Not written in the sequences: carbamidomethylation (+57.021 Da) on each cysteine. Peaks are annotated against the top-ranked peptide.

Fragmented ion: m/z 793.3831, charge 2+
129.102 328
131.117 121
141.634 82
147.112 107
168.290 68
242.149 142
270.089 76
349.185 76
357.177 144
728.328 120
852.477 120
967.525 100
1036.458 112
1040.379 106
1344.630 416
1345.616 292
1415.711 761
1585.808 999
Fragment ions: 129.102 y1-H2O, 147.112 y1, 242.149 b2, 357.177 b3, 728.328 y12-NH3++, 852.477 y7, 967.525 y8, 1344.630 y11
Peptide call: IQDMMDYKAETIK (strong, 90%)
Formula: C68H112N16O23S2
Mass error: -0.7 ppm
Intensity explained: 35%
Bond coverage: 5 of 12
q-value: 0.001
Neutral mass: 1584.752 Da

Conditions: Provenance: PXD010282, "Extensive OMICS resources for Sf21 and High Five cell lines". Organisms in this study: Spodoptera frugiperda and Trichoplusia ni. Sample conditions: strain: High Five; material: cells; extract: tryptic peptides, high pH reversed-phase prefractionated; method: MaxQuant Andromeda peak list, HCD FTMS. Proteins were cut into peptides with trypsin. Where isotope peaks gave a fragment's charge, it was converted to its singly charged m/z.